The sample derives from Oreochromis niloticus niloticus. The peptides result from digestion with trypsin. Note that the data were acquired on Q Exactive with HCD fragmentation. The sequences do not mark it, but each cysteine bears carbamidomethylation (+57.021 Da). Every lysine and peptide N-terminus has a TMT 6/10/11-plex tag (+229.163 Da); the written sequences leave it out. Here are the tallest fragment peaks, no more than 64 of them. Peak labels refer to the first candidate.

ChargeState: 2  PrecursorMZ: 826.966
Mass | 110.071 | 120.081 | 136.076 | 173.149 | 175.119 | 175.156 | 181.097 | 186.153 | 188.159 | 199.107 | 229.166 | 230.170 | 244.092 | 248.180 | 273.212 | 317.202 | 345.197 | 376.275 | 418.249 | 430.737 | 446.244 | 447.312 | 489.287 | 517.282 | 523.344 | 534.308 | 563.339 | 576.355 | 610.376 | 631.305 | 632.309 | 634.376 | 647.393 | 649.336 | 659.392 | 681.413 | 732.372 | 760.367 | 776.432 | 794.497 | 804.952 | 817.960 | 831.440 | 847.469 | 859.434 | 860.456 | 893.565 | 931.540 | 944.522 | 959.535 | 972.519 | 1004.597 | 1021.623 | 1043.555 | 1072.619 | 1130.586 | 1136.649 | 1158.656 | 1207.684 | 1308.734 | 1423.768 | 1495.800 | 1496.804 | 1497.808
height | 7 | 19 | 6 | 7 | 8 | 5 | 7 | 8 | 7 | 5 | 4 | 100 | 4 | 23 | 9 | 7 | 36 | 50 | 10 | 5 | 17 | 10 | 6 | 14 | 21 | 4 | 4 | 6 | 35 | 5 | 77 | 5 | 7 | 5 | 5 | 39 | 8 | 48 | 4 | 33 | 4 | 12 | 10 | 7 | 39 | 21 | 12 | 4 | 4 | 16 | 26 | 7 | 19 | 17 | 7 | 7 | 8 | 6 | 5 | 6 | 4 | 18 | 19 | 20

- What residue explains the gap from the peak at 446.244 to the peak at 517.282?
  The peaks are 71.038 apart, matching alanine (A) with residue mass 71.037.

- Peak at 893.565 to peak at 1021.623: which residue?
  The observed gap, 128.058, agrees with the residue mass of glutamine (Q), 128.059.

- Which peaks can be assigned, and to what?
  whole tag = 230.17, b4 = 632.31, y1 = 376.28, b5 = 760.37, y4 = 681.41, b6 = 859.43, b1 = 345.20, y3 = 610.38, y5 = 794.50, b7 = 972.52, y2 = 523.34, y7 = 1021.62, imm. F = 120.08, b8 = 1043.56, b2 = 446.24, b3 = 517.28, precursor-H2O++ = 817.96, y6 = 893.57, a2 = 418.25, a6 = 831.44, a5 = 732.37, y8 = 1136.65, a1 = 317.20, y7-NH3 = 1004.60, b9 = 1130.59, y10 = 1308.73, a3 = 489.29, y9 = 1207.68, internal DQ = 244.09, a7 = 944.52

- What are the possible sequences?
  DTADQVIASFK
How sure: 0.99